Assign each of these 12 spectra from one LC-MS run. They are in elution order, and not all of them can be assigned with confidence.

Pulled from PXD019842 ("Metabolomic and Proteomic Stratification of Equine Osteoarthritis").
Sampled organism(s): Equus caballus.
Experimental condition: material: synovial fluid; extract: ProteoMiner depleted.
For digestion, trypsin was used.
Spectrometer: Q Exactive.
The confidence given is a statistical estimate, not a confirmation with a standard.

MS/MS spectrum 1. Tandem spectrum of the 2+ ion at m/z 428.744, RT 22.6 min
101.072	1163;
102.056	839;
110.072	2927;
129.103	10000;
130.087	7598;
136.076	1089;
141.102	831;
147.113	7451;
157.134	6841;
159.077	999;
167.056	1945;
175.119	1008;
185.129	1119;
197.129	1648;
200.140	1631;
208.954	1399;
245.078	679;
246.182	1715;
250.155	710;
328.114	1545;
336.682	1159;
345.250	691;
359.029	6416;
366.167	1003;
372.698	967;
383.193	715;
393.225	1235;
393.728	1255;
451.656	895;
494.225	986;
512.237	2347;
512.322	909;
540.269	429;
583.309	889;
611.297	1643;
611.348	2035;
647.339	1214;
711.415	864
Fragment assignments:
y1 +K: 147.113
y2 +V: 246.182
y3 +V: 345.250
b4: 383.193
b5 +E: 512.237
y1-18: 129.103
y1-17: 130.087
b5-18: 494.225
immonium E: 102.056
Likeliest peptide: PGEVEVVK
Posterior probability: 0.98
Mods: none | Formula: C38H65N9O13

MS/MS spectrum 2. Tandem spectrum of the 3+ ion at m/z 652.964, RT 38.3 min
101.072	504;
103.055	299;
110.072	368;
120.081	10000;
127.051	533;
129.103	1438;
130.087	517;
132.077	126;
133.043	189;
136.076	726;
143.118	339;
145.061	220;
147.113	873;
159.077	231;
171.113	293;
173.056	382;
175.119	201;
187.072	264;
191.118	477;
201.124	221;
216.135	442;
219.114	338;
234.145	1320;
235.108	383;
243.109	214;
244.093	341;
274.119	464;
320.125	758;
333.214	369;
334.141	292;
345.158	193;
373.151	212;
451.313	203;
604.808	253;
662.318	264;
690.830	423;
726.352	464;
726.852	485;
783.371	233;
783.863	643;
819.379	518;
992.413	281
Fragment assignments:
y1 +K: 147.113
y2 +S: 234.145
y3 +V: 333.214
y10^2: 604.808
y11^2 +N(+0.98): 662.318
y12^2 +G: 690.830
y13^2 +A: 726.352
y14^2 +D: 783.863
y15^2 +A: 819.379
b2 +GD: 173.056
b3 +F: 320.125
y1-18: 129.103
y1-17: 130.087
y2-18: 216.135
b4-18: 373.151
a2: 145.061
int AD-28: 159.077
int AD: 187.072
int FA-28: 191.118
int FA: 219.114
int NQ: 243.109
int DAG: 244.093
int DFA: 334.141
immonium Q: 101.072
immonium F: 120.081
y13^2 iso1: 726.852
Likeliest peptide: GDFADAGN(+0.98)RDNTFNQVSK
Posterior probability: 0.75
Other possibilities: GDFADAGNRDN(+0.98)TFNQVSK - 0.10; GDFADAGNRDNTFN(+0.98)QVSK - 0.10; GDFADAGNRDNTFNQ(+0.98)VSK - 0.05

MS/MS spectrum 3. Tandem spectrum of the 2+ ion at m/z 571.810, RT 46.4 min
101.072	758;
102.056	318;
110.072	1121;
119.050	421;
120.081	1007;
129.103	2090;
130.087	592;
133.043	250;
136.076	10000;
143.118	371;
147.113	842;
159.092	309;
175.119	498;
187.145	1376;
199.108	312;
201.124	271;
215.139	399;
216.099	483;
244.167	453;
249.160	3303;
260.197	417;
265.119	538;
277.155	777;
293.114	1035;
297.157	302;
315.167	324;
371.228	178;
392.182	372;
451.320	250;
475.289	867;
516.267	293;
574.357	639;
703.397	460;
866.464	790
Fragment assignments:
y1 +K: 147.113
y2 +L: 260.197
y4 +SQ: 475.289
y5 +V: 574.357
y6 +E: 703.397
y7 +Y: 866.464
b2 +YL: 277.155
y1-18: 129.103
y1-17: 130.087
y3-17: 371.228
a2: 249.160
int SQ: 216.099
int YE-28: 265.119
int YE: 293.114
int VSQ-18: 297.157
int VSQ: 315.167
int YEV: 392.182
immonium Q: 101.072
immonium E: 102.056
immonium Y: 136.076
Likeliest peptide: YLYEVSQLK
Posterior probability: 0.99
Mods: none | Formula: C54H83N11O16

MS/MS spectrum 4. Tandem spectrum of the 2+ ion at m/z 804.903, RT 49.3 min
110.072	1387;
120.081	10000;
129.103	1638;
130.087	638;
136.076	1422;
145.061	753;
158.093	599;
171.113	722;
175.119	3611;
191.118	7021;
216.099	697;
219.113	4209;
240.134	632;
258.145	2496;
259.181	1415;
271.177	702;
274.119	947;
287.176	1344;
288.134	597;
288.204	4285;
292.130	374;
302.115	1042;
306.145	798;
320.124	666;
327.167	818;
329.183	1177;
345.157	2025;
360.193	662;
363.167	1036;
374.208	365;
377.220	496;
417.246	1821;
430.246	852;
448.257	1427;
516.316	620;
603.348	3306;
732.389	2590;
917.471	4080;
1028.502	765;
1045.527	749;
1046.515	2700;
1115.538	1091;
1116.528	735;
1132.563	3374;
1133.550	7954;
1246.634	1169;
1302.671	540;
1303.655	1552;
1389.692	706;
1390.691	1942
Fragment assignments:
y1 +R: 175.119
y2 +L: 288.204
y3 +E: 417.246
y4 +V: 516.316
y5 +S: 603.348
y6 +E: 732.389
y8 +NA: 917.471
y9 +Q(+0.98): 1046.515
y10 +S: 1133.550
y11 +L: 1246.634
y12 +G: 1303.655
y13 +S: 1390.691
b2 +AF: 219.113
b3 +S: 306.145
b4 +G: 363.167
y1-17: 158.093
y2-17: 271.177
y9-18: 1028.502
y10-18: 1115.538
y10-17: 1116.528
b3-18: 288.134
b4-18: 345.157
a2: 191.118
int SG: 145.061
int GL: 171.113
int SGL-18: 240.134
int SGL: 258.145
int FSG-18: 274.119
int FSG: 292.130
immonium F: 120.081
Likeliest peptide: AFSGLSQ(+0.98)NAESVELR
Posterior probability: 0.98
Mods: deamidation on Q7 | Formula: C68H109N19O26

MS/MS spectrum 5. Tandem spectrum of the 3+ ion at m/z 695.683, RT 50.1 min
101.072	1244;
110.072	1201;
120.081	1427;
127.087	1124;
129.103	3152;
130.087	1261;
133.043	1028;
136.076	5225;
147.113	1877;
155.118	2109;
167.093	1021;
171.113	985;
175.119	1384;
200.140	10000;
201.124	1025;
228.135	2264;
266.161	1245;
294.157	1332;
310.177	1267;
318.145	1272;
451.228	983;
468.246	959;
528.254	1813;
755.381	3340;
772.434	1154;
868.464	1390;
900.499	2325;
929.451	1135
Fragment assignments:
y1 +K: 147.113
y2 +Y: 310.177
y4 +SA: 468.246
y17^2: 929.451
b2 +(+57.02)-GI: 228.135
b7: 755.381
b8 +I: 868.464
y1-18: 129.103
y1-17: 130.087
a2: 200.140
immonium Q: 101.072
immonium Y: 136.076
Likeliest peptide: (+57.02)-GIAGRQDILDDSGYVSAYK
Posterior probability: 0.35

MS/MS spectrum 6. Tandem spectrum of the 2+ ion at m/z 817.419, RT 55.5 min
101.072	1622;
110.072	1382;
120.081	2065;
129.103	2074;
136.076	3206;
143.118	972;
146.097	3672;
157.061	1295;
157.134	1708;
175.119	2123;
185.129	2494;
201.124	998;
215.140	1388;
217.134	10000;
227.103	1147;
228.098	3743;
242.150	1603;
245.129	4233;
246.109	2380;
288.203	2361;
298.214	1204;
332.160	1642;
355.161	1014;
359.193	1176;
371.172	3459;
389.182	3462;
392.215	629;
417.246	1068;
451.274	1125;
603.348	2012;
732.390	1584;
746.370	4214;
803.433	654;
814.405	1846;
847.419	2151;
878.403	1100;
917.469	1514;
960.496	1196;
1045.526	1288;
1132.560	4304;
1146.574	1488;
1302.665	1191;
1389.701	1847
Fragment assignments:
y1 +R: 175.119
y2 +L: 288.203
y3 +E: 417.246
y5 +SV: 603.348
y6 +E: 732.390
y7 +A: 803.433
y8 +N: 917.469
y9 +Q: 1045.526
y10 +S: 1132.560
y12 +GL: 1302.665
y13 +S: 1389.701
b2 +(+26.02)-AF: 245.129
b3 +S: 332.160
b4 +G: 389.182
b4-18: 371.172
a2: 217.134
int LS: 201.124
immonium Q: 101.072
immonium F: 120.081
Likeliest peptide: (+26.02)-AFSGLSQNAESVELR
Posterior probability: 0.80

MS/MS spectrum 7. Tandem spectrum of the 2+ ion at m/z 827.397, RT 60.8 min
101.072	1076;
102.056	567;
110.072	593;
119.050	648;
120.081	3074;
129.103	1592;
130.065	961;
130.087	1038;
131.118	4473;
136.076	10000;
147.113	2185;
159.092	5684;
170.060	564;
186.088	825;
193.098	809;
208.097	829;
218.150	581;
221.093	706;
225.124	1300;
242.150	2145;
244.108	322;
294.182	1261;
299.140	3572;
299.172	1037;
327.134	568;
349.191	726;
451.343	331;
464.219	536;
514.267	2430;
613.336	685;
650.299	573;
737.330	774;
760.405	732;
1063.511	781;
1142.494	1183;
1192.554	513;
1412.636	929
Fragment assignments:
y1 +K: 147.113
y2 +F: 294.182
y4 +GY: 514.267
y5 +V: 613.336
y6 +F: 760.405
y9 +STD: 1063.511
y10 +E: 1192.554
y12 +GY: 1412.636
b2 +LQ: 242.150
b3 +G: 299.172
y1-18: 129.103
y1-17: 130.087
b2-17: 225.124
int QG: 186.088
int GY-28: 193.098
int GY: 221.093
immonium Q: 101.072
immonium E: 102.056
immonium F: 120.081
immonium Y: 136.076
Likeliest peptide: LQGYESTDFVGYFK
Posterior probability: 0.99
Mods: none | Formula: C78H108N16O24

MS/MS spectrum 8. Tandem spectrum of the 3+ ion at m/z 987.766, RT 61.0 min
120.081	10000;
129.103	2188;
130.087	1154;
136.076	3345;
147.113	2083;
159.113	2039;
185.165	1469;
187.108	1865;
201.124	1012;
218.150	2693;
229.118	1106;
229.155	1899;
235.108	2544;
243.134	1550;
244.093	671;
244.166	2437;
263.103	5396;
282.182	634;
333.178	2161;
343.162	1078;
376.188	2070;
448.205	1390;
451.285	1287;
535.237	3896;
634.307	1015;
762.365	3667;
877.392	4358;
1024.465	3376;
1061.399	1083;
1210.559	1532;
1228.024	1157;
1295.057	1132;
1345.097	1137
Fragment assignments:
y1 +K: 147.113
y2 +A: 218.150
y3 +D: 333.178
y4 +D: 448.205
y5 +S: 535.237
y6 +V: 634.307
y8 +GA: 762.365
y9 +N(+0.98): 877.392
y10 +F: 1024.465
y12 +SV: 1210.559
b2 +FD: 263.103
b3 +L: 376.188
y1-18: 129.103
y1-17: 130.087
y2-17: 201.124
a2: 235.108
int SV-28: 159.113
int SV: 187.108
int DL: 229.118
int LE: 243.134
int N(+0.98)GA: 244.093
int N(+0.98)GAV: 343.162
immonium F: 120.081
immonium Y: 136.076
Likeliest peptide: FDLESDTYC(+57.02)RYDSVSVFN(+0.98)GAVSDDAK
Posterior probability: 0.90
Mods: carbamidomethylation on C9 and deamidation on N18 | Formula: C127H185N31O49S

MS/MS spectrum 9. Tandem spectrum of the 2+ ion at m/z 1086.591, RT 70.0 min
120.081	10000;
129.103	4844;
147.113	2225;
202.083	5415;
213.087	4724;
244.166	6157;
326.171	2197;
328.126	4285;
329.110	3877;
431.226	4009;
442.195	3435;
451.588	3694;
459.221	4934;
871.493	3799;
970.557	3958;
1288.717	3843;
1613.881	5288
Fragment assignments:
y1 +K: 147.113
y2 +P: 244.166
y12: 1288.717
y15 +PDL: 1613.881
b2 +NS: 202.083
b5 +SGL: 459.221
y1-18: 129.103
b4-18: 328.126
b4-17: 329.110
b5-17: 442.195
a5: 431.226
int PD: 213.087
int PDL: 326.171
Likeliest peptide: NSSGLVPDLPEGITVAYTIPK selected as M+1
Posterior probability: 0.90
Mods: none | Formula: C98H159N23O32

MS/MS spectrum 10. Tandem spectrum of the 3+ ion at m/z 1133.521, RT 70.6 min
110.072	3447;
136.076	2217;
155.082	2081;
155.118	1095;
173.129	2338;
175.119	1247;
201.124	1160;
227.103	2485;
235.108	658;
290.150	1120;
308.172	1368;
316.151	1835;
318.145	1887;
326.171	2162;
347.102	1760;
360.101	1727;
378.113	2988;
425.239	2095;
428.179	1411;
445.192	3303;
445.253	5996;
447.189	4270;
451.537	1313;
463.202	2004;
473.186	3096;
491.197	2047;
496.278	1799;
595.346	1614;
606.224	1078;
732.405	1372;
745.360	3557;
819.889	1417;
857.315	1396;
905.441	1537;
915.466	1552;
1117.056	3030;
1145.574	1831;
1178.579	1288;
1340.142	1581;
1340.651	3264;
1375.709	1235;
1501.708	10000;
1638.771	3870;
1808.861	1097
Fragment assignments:
y1 +R: 175.119
y4 +GNV: 445.253
y8: 745.360
y10 +AV: 915.466
y12 +MV: 1145.574
y16: 1501.708
y17 +H: 1638.771
y17^2: 819.889
y19 +AV: 1808.861
y23^2: 1117.056
y27^2: 1340.142
b3 +C(+39.99)FS: 378.113
b4 +I: 491.197
b5 +D: 606.224
b3-18: 360.101
b4-18: 473.186
b8-17: 857.315
a4: 463.202
int PG: 155.082
int SI-28: 173.129
int SI: 201.124
int EP: 227.103
int FS: 235.108
int AVH: 308.172
int SID: 316.151
int PGY: 318.145
int PEV: 326.171
int PEVV: 425.239
int PGYE: 447.189
int PEVVA: 496.278
int PEVVAV: 595.346
immonium H: 110.072
immonium Y: 136.076
y27^2 iso1: 1340.651
Likeliest peptide: C(+39.99)FSIDNPGYEPEVVAVHPSGDMVAVGGADGNVR
Posterior probability: 0.40

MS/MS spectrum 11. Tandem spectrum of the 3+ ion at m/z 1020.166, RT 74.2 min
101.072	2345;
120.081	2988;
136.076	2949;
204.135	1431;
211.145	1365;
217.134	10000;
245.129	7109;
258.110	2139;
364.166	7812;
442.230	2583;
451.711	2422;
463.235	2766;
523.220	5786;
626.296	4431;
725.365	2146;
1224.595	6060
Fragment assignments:
y2 +GK: 204.135
y3 +C(+57.02): 364.166
y4 +V: 463.235
y5 +Y: 626.296
y6 +V: 725.365
y11: 1224.595
b4: 442.230
int LP: 211.145
int PF-28: 217.134
int PF: 245.129
int QE: 258.110
int PFYD: 523.220
immonium Q: 101.072
immonium F: 120.081
immonium Y: 136.076
Likeliest peptide: ALQELDSSNGALLPFYDPDTSVVYVC(+57.02)GK
Posterior probability: 0.90
Mods: carbamidomethylation on C26 | Formula: C136H208N32O46S

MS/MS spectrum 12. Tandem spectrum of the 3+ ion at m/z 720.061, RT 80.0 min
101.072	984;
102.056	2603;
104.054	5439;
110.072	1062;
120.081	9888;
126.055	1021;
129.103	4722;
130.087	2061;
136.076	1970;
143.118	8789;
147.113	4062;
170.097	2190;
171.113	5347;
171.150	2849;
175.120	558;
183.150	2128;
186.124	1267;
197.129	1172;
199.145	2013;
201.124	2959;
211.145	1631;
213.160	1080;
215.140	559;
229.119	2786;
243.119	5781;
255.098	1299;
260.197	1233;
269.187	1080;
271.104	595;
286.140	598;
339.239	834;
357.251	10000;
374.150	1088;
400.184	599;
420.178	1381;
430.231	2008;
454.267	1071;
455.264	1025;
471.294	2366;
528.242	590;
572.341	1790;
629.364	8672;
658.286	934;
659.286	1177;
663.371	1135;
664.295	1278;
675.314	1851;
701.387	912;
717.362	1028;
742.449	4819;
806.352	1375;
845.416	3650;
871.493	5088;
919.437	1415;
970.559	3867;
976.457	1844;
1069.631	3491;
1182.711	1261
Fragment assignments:
y1 +K: 147.113
y2 +L: 260.197
y3 +P: 357.251
y4 +N: 471.294
y5 +T: 572.341
y6 +G: 629.364
y7 +L: 742.449
y8 +E: 871.493
y9 +V: 970.559
y10 +V: 1069.631
y11 +I: 1182.711
b2 +AV: 171.113
b7: 717.362
b8 +Q: 845.416
b9 +M: 976.457
y1-18: 129.103
y1-17: 130.087
y3-18: 339.239
y4-17: 454.267
a2: 143.118
int VV-28: 171.150
int PL-28: 183.150
int VV: 199.145
int VE-28: 201.124
int PL: 211.145
int IV: 213.160
int VE: 229.119
int N(+0.98)GL: 286.140
int NQM: 374.150
int N(+0.98)GLN: 400.184
immonium Q: 101.072
immonium E: 102.056
immonium M: 104.054
immonium F: 120.081
Likeliest peptide: AVFN(+0.98)GLNQMIVVELGTNPLK
Posterior probability: 0.80
Other possibilities: AVFNGLN(+0.98)QMIVVELGTNPLK - 0.15